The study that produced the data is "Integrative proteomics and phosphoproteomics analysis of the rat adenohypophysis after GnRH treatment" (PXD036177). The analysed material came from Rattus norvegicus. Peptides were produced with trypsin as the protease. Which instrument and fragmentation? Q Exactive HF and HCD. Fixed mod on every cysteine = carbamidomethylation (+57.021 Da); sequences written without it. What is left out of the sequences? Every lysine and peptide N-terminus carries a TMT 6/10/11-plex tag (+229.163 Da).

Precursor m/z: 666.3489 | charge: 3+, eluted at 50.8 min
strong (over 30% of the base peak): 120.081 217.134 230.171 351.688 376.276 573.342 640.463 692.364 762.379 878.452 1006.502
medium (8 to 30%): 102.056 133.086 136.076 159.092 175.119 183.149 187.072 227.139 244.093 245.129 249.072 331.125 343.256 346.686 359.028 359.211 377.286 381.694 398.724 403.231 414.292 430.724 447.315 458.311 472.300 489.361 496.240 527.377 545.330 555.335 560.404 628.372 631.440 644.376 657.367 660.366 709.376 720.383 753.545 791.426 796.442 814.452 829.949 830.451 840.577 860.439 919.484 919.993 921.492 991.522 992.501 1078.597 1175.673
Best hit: ELTM(ox)ASLPFPFDVER
Conf.: secure
PTMs: oxidation on M4
Share of listed intensity explained: 39%
Bond coverage: 10 of 14
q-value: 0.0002
Neutral mass: 1996.025 Da
Order not shown by the fragments: P8-F9, P10-D12, V13-E14
Marked peaks:
ion	m/z
imm E	102.056
imm F	120.081
y1	175.119
intact tag	230.171
b1	359.211
y6(2+)	381.694
y3	403.231
b2	472.300
b3-H2O	555.335
b3	573.342
b4	720.383
y6	762.379
b5	791.426
b6-CH4SO	814.452
b6-H2O	860.439
b6	878.452
b7	991.522
y8	1006.502